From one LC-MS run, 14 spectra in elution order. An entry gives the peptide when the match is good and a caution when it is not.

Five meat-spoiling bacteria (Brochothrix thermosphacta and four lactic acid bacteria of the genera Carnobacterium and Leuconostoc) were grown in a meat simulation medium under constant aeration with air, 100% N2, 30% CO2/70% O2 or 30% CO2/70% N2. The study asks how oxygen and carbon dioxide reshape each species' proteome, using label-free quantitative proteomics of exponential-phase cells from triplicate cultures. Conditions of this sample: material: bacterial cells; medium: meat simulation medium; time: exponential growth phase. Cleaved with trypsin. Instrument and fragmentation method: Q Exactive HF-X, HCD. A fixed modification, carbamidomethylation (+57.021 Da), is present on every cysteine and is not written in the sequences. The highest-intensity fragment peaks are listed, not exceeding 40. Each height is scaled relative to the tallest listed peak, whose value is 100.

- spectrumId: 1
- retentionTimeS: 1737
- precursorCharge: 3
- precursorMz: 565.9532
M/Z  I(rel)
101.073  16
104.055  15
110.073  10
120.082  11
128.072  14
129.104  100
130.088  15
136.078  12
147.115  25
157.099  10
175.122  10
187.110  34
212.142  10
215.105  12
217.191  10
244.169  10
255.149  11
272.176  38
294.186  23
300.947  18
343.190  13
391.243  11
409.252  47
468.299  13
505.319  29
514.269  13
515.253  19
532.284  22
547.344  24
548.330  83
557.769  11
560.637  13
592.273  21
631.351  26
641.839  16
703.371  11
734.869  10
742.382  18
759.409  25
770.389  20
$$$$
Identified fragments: y1 +K at 147.12 | y5 at 631.35 | y6 +Q at 759.41 | b6 at 703.37 | y1-NH3 at 130.09 | y4-H2O at 514.27 | y4-NH3 at 515.25 | y6-NH3 at 742.38 | imm M at 104.06
Matches:
- IKQMMASM[Oxidation]QVQQEK	moderate
- IKQMM[Oxidation]ASMQVQQEK	very weak
- IKQM[Oxidation]MASMQVQQEK	very weak
Precursor neutral mass: 1694.838 Da

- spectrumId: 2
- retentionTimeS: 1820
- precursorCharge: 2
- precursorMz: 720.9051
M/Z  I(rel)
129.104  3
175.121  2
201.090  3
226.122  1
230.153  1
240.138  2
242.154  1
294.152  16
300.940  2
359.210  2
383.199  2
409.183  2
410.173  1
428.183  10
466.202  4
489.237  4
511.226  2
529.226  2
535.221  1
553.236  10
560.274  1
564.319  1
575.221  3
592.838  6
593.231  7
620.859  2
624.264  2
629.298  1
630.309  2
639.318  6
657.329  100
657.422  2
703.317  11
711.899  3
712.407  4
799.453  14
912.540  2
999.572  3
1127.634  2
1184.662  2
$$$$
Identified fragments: y1 +R at 175.12 | y3 +PS at 359.21 | y7 at 799.45 | y8 +I at 912.54 | y9 +S at 999.57 | y10 +Q at 1127.63 | y10 2+ at 564.32 | y11 2+ +I at 620.86 | b2 +EA at 201.09 | precursor-H2O 2+ at 711.90 | precursor-H2O 2+ iso1 at 712.41
Matches:
- EAIQSIPNKTPSR	strong
Matched intensity: 15%
Precursor neutral mass: 1439.796 Da
Residues whose order the peaks leave open: E1-A2, P7-T10, P11-S12

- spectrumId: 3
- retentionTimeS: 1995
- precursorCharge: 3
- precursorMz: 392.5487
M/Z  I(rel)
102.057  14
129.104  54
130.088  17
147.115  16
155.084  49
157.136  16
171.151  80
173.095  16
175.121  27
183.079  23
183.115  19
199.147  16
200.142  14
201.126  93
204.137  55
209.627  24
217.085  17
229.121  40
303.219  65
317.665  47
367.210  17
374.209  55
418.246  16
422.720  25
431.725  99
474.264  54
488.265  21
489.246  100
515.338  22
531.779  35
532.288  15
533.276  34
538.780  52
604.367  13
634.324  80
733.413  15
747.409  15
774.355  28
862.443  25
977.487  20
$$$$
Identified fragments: y1 +K at 147.12 | y2 +G at 204.14 | y6 at 733.41 | y6 2+ at 367.21 | y8 +DE at 977.49 | y8 2+ at 489.25 | y9 2+ +V at 538.78 | b2 +VV at 199.15 | y1-H2O at 129.10 | y1-NH3 at 130.09 | a2 at 171.15 | imm E at 102.06
Matches:
- VVDEMRLEGK	very strong
Matched intensity: 32%
Precursor neutral mass: 1174.624 Da
Residues whose order the peaks leave open: D3-E4, M5-E8
Likely co-fragmented peptide: EALDLTDDKR [z=3] - y1 at 175.12 | y2 at 303.22 | y3 at 418.25 | y4 at 533.28 | y5 at 634.32 | y6 at 747.41 | y7 at 862.44

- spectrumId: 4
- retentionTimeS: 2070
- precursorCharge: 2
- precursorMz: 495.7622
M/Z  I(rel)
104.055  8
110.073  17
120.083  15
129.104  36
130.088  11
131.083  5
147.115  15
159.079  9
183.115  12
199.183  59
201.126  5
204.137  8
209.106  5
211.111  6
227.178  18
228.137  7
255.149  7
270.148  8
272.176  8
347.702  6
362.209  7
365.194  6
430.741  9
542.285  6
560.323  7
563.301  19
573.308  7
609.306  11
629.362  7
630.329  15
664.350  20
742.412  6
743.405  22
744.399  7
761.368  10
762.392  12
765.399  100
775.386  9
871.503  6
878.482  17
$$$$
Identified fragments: y5 at 560.32 | y7 +AM at 762.39 | b2-H2O at 211.11 | a2 at 201.13 | imm M at 104.06
Matches:
- LDAMIQSGR	strong
Matched intensity: 7%
Precursor neutral mass: 989.510 Da
Residues whose order the peaks leave open: L1-D2, A3-M4, I5-R9

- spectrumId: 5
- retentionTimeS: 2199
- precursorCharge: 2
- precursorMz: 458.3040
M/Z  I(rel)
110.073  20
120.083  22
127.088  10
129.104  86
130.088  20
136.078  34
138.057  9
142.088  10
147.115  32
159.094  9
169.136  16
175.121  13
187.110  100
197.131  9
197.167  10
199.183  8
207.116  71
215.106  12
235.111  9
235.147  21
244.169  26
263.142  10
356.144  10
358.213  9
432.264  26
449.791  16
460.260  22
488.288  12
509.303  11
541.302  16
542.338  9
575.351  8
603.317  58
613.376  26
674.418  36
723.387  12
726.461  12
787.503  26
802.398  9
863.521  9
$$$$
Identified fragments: y1 +K at 147.12 | y6 at 674.42 | y7 +L at 787.50 | y1-NH3 at 130.09 | precursor-NH3 2+ at 449.79
Matches:
- KLVELSVK	strong
Matched intensity: 15%
Precursor neutral mass: 914.593 Da
Residues whose order the peaks leave open: V3-V7

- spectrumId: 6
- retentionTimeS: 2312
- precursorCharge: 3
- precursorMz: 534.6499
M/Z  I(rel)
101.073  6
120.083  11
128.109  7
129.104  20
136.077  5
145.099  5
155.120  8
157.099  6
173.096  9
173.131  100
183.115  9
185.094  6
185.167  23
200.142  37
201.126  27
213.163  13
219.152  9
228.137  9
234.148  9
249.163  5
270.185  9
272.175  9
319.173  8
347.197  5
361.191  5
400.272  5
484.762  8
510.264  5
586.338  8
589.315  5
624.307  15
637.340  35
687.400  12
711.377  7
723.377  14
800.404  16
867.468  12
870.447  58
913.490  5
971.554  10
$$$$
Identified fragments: y11 2+ at 589.32 | b2 +LV at 213.16 | a2 at 185.17
Matches:
- LVIVATDASENTIKK	weak
Precursor neutral mass: 1600.928 Da

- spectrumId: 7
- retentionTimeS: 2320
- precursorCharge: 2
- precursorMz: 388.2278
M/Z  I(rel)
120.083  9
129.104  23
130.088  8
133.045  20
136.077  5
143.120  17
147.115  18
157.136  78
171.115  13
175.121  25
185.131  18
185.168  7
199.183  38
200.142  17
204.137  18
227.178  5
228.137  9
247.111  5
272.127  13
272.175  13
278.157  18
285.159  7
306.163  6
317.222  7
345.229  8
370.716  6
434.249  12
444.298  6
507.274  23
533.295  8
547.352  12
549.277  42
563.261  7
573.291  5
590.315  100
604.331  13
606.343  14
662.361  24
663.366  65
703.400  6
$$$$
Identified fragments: y1 +K at 147.12 | y2 +M at 278.16 | y6 at 662.36 | y1-NH3 at 130.09 | a2 at 185.17
Matches:
- IVGDIMK	strong
Matched intensity: 10%
Precursor neutral mass: 774.441 Da
Residues whose order the peaks leave open: V2-I5

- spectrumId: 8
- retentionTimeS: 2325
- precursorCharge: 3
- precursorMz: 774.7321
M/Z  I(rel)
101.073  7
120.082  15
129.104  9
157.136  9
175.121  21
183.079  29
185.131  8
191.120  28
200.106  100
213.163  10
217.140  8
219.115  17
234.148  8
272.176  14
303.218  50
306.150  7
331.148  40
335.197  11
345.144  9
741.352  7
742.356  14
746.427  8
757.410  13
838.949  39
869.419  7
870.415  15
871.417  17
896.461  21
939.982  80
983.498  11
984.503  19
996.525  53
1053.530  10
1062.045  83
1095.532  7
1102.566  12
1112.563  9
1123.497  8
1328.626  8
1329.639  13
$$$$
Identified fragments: y1 +R at 175.12 | y2 +K at 303.22 | y6 at 746.43 | y14 2+ at 838.95 | y15 2+ +D at 896.46 | y16 2+ +S at 939.98 | y17 2+ +L at 996.53 | y18 2+ +M at 1062.05 | b2 +AQ at 200.11 | b3 +M at 331.15 | y18-NH3 2+ at 1053.53 | b2-NH3 at 183.08 | imm Q at 101.07
Matches:
- AQMLSDGTERPNYLQVTDKR	strong
Matched intensity: 63%
Precursor neutral mass: 2321.174 Da
Residues whose order the peaks leave open: A1-Q2, G7-L14, Q15-D18

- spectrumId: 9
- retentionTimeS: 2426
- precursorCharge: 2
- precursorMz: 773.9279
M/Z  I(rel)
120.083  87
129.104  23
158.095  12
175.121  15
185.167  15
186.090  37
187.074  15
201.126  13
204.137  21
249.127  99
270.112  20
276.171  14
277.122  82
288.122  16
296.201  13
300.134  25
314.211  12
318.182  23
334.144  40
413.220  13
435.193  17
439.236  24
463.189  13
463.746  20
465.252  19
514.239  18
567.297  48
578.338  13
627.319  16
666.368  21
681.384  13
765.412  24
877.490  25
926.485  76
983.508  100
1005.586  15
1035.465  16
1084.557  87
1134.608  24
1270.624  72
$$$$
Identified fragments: y2 +GK at 204.14 | y3 +N at 318.18 | y4 +F at 465.25 | y5 +L at 578.34 | y8 +GEI at 877.49 | y9 +K at 1005.59 | y12 2+ +NIE at 681.38 | b2 +NA at 186.09 | b3 +N at 300.13 | b4 +I at 413.22 | y1-H2O at 129.10 | a2 at 158.10 | precursor-NH3 2+ at 765.41 | imm F at 120.08
Matches:
- NANIEKGEILFNGK	very strong
Matched intensity: 28%
Precursor neutral mass: 1545.841 Da
Residues whose order the peaks leave open: N1-A2, G7-I9, G13-K14
Likely co-fragmented peptide: FEGETGPYVQYTR [z=2] - y1 at 175.12 | y2 at 276.17 | b2 at 277.12 | b3 at 334.14 | y3 at 439.24 | b4 at 463.19 | y4 at 567.30 | y5 at 666.37 | y7 at 926.49 | y8 at 983.51 | y9 at 1084.56 | y11 at 1270.62

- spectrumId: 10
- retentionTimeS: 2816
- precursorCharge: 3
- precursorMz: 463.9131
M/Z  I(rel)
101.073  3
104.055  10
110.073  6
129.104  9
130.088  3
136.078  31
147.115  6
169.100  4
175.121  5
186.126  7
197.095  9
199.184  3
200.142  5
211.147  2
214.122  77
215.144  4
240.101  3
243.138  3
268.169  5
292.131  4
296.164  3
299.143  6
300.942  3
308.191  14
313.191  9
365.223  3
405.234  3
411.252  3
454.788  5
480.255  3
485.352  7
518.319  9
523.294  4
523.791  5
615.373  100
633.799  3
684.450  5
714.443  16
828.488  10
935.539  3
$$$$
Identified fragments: y1 +K at 147.12 | y3 +FA at 365.22 | y1-NH3 at 130.09 | y5-NH3 2+ at 296.16 | y9-H2O 2+ at 523.29 | a2 at 299.14 | imm Y at 136.08
Matches:
- YYQVDLKDFAK	weak
Precursor neutral mass: 1388.717 Da

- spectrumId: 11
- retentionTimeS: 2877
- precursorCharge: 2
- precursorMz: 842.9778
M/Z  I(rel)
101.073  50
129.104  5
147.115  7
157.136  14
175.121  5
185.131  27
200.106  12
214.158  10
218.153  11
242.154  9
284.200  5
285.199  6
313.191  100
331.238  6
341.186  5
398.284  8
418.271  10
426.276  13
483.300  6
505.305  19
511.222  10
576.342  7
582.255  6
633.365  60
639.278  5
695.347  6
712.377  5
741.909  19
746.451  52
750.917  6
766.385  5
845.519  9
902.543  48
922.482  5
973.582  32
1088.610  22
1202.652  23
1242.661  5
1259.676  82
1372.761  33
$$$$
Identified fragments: y1 +K at 147.12 | y2 +A at 218.15 | y3 +L at 331.24 | y4 +S at 418.27 | y5 +S at 505.31 | y6 +A at 576.34 | y7 +G at 633.37 | y8 +I at 746.45 | y9 +V at 845.52 | y10 +G at 902.54 | y11 +A at 973.58 | y12 +D at 1088.61 | y13 +N at 1202.65 | y14 +G at 1259.68 | y15 +L at 1372.76 | y16 2+ +Q at 750.92 | b2 +LA at 185.13 | b3 +Q at 313.19 | b4 +L at 426.28 | b5 +G at 483.30 | b7 +ND at 712.38 | y1-H2O at 129.10 | y14-NH3 at 1242.66 | y16-H2O 2+ at 741.91 | b7-NH3 at 695.35 | b8-NH3 at 766.39 | b10-NH3 at 922.48 | a2 at 157.14 | a3 at 285.20 | a4 at 398.28 | internal-AQ at 200.11 | internal-QL-CO at 214.16 | internal-QL at 242.15 | imm Q at 101.07
Matches:
- LAQLGNDAGVIGASSLAK	very strong
Matched intensity: 95%
Precursor neutral mass: 1683.941 Da
Residues whose order the peaks leave open: L1-A2

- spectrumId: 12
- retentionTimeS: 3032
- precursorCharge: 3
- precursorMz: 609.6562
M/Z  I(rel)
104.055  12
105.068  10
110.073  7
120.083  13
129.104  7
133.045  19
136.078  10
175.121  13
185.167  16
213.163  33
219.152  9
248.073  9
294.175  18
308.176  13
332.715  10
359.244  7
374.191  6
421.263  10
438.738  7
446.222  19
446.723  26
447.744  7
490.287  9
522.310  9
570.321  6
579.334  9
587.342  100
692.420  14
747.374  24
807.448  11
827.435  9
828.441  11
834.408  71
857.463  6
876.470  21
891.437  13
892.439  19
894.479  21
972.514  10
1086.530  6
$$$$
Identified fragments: y1 +R at 175.12 | y3 +AL at 359.24 | y4 +M at 490.29 | y5 +P at 587.34 | y5 2+ at 294.18 | y6 +C at 747.37 | y6 2+ at 374.19 | y7 +S at 834.41 | b3 +GIH at 308.18 | b4 +L at 421.26 | b5 +T at 522.31 | b6 +G at 579.33 | b7 +I at 692.42 | b8 +D at 807.45 | b9 +S at 894.48 | b9 2+ at 447.74 | b9-H2O at 876.47 | b9-H2O 2+ at 438.74 | internal-SC at 248.07 | imm M at 104.06 | imm H at 110.07 | imm C(cam) at 133.05
Matches:
- GIHLTGIDSVSCPMALR	very strong
Matched intensity: 64%
Precursor neutral mass: 1825.947 Da
Residues whose order the peaks leave open: G1-H3, A15-L16

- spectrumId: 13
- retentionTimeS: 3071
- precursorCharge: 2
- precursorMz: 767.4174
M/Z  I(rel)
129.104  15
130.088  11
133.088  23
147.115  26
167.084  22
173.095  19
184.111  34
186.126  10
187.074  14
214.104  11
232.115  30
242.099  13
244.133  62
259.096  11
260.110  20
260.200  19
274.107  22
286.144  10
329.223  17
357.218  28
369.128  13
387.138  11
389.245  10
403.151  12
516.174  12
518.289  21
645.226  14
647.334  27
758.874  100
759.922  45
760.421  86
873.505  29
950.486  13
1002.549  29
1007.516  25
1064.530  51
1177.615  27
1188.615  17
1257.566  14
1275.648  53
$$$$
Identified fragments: y1 +K at 147.12 | y8 at 950.49 | y9 +G at 1007.52 | y10 +G at 1064.53 | y11 +L at 1177.62 | b2 +TA at 173.10 | b3 +A at 244.13 | b4 +I at 357.22 | y1-H2O at 129.10 | y1-NH3 at 130.09 | a4 at 329.22
Matches:
- TAAILGGPWAAQSYK	strong
Matched intensity: 29%
Precursor neutral mass: 1532.820 Da
Residues whose order the peaks leave open: T1-A2, P8-Y14
Likely co-fragmented peptide: QMSGEEILEEEIK [z=2] - b2 at 260.11 | y2 at 260.20 | y3 at 389.25 | y4 at 518.29 | y5 at 647.33 | y6 at 760.42 | y7 at 873.51 | y8 at 1002.55 | y10 at 1188.62 | y11 at 1275.65

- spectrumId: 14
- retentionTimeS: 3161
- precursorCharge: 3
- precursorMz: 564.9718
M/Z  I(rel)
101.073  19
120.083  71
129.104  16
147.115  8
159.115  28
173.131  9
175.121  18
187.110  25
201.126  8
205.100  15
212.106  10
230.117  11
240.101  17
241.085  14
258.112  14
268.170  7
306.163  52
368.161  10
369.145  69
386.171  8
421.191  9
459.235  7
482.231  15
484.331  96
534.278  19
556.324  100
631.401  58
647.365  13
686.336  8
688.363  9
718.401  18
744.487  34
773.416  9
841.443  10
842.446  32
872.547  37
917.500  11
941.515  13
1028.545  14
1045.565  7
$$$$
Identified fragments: y1 +R at 175.12 | y2 +M at 306.16 | y3 +D at 421.19 | y4 +L at 534.28 | y5 +I at 647.37 | y6 +A at 718.40 | y8 +AQ at 917.50 | y9 +Q at 1045.57 | y12 2+ +SDK at 688.36 | y14 2+ +GL at 773.42 | b2 +FG at 205.10 | imm Q at 101.07 | imm F at 120.08
Matches:
- FGLSDKQAQAILDMR	very strong
Matched intensity: 28%
Precursor neutral mass: 1691.894 Da
Residues whose order the peaks leave open: S4-K6, A8-Q9
Likely co-fragmented peptide: QEQLFPLVR [z=2] - b2 at 258.11 | b3 at 386.17 | y4 at 484.33 | y5 at 631.40 | y6 at 744.49 | y7 at 872.55